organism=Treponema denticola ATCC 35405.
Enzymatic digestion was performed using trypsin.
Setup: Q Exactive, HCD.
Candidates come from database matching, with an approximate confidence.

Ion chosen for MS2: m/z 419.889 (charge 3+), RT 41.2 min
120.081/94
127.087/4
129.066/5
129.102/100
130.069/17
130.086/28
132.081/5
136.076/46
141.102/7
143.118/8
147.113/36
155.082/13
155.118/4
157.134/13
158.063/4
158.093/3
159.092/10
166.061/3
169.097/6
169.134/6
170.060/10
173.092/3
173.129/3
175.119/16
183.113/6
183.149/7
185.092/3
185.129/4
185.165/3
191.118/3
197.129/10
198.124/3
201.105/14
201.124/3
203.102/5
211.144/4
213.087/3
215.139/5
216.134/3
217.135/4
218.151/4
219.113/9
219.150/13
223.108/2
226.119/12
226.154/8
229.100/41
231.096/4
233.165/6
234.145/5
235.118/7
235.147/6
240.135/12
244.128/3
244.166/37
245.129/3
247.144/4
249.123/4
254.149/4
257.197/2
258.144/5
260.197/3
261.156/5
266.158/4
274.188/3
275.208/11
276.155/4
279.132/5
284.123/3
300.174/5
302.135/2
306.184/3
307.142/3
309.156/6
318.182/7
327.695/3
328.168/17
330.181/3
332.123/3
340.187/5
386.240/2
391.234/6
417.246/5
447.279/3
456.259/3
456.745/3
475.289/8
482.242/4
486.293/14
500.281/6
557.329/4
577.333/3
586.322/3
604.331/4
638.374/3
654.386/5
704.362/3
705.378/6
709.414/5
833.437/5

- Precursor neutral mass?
  Using (m/z − 1.00728) × 3, the mass is 1256.645 Da.

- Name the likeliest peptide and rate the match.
  [Delta:H(2)C(2)]-MAVPGATEAEKK
How sure: high, 85%
Competing matches: none

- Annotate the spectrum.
  147.113 (y(1)) | 275.208 (y(2)) | 475.289 (y(4)) | 604.331 (y(5)) | 705.378 (y(6)) | 833.437 (y(8)) | 158.063 (b(1)) | 229.100 (b(2)) | 328.168 (b(3)) | 482.242 (b(5)) | 129.102 (y(1)-H2O) | 130.086 (y(1)-NH3) | 257.197 (y(2)-H2O) | 386.240 (y(3)-H2O) | 586.322 (y(5)-H2O) | 456.745 (y(9)-H2O^2) | 130.069 (a(1)) | 201.105 (a(2)) | 300.174 (a(3)) | 226.119 (int PGA) | 254.149 (int VPG) | 284.123 (int ATE-H2O) | 302.135 (int ATE)

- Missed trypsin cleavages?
  Total missed: 1 (after K11).

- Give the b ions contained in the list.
  b1, b2, b3 and b5.

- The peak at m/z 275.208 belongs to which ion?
  Identity of m/z 275.208: y(2) - the last 2 residues (KK), charge 1+.

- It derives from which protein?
  Conserved domain protein (TDE_2737, Q73J39), residues 224 to 235.